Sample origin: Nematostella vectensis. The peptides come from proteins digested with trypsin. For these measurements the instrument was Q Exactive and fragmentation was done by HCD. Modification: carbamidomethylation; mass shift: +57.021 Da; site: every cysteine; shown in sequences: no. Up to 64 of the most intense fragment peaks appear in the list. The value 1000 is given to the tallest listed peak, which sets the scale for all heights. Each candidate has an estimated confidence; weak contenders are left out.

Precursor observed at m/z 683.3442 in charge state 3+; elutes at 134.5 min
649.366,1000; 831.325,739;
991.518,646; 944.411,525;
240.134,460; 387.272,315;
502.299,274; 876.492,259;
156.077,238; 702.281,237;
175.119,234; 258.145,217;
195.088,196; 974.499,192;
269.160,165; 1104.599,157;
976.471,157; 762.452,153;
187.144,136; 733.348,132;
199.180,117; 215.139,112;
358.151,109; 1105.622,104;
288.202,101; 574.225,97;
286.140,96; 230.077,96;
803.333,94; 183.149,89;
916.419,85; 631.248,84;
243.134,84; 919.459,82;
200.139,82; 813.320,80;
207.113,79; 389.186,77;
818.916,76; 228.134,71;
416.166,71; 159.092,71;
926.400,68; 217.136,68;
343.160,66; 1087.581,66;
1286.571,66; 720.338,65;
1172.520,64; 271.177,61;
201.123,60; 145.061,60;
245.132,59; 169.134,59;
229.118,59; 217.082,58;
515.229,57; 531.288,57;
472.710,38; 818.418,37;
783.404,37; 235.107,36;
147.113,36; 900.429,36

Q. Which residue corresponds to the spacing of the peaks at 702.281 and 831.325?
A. The separation is 129.044, consistent with glutamate (E) at residue mass 129.043.

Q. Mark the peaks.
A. 175.119 -> y1; 288.202 -> y2; 387.272 -> y3; 502.299 -> y4; 649.366 -> y5; 762.452 -> y6; 876.492 -> y7; 991.518 -> y8; 1104.599 -> y9; 195.088 -> b2; 358.151 -> b3; 574.225 -> b5; 631.248 -> b6; 702.281 -> b7; 831.325 -> b8; 416.166 -> b8(2+); 944.411 -> b9; 472.710 -> b9(2+); 1172.520 -> b11; 1286.571 -> b12; 271.177 -> y2-NH3; 974.499 -> y8-NH3; 1087.581 -> y9-NH3; 813.320 -> b8-H2O; 926.400 -> b9-H2O; 803.333 -> a8; 916.419 -> a9; 200.139 -> int. NI-CO; 201.123 -> int. ID-CO; 215.139 -> int. EL-CO; 217.082 -> int. SE; 228.134 -> int. NI; 229.118 -> int. ID; 230.077 -> int. DN; 243.134 -> int. EL; 343.160 -> int. IDN

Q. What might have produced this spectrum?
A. GHYSEGAELIDNIFDVLR (confident)

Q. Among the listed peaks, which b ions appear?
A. b2, b3, b5, b6, b7, b8, b9, b11 and b12.

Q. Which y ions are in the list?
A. y1, y2, y3, y4, y5, y6, y7, y8 and y9.

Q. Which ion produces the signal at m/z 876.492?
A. m/z 876.492 is due to y7, that is, the last 7 residues (NIFDVLR), charge 1+.

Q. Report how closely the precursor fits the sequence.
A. m/z (calc) = 683.3410; error = +4.7 ppm.